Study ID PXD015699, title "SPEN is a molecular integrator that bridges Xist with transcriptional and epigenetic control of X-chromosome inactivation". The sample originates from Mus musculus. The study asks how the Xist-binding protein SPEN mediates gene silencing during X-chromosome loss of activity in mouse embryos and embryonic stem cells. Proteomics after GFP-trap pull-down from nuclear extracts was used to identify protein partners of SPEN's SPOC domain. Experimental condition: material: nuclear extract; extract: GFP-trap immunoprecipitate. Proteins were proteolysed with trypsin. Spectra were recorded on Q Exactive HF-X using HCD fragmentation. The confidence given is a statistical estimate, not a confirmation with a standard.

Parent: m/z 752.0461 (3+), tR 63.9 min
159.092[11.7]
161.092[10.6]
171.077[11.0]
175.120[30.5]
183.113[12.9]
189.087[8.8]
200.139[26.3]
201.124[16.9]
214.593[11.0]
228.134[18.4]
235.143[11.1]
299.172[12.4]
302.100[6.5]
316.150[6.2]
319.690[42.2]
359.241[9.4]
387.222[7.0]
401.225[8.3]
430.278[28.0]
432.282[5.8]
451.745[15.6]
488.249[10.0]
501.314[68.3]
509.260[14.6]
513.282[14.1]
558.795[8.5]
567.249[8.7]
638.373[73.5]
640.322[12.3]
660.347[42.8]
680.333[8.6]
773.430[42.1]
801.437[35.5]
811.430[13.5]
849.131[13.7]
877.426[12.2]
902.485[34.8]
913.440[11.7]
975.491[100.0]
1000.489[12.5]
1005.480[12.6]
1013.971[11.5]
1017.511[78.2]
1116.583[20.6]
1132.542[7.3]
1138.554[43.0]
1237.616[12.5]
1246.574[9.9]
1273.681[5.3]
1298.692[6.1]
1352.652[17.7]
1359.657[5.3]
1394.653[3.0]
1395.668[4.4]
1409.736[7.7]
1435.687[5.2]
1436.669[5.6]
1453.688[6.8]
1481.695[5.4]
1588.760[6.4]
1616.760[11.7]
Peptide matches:
1. NRELFISDYVDTYHAAALR [confident]
Modifications: none
Molecular formula: C101H152N28O31
Monoisotopic mass: 2253.1178 Da
Error: -0.6 ppm
Bonds covered: 13 of 18
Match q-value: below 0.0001
Order taken from the database: N1-L4, S7-D8, A17-L18
Peak identities: y1 (175.120), IS-H2O internal (183.113), IS internal (201.124), ISD internal (316.150), y6++ (319.690), y3 (359.241), b6++ (387.222), y7++ (401.225), y4 (430.278), y8++ (451.745), b8++ (488.249), y5 (501.314), y9++ (509.260), b4 (513.282), y10++ (558.795), y6 (638.373), y11++ (640.322), b5 (660.347), b6 (773.430), y7 (801.437), y8 (902.485), b8 (975.491), y9-NH3 (1000.489), y9 (1017.511), y10 (1116.583), b9 (1138.554), b10 (1237.616), b11 (1352.652), b12-H2O (1435.687), b12-NH3 (1436.669), b12 (1453.688), y13 (1481.695), a13 (1588.760), b13 (1616.760)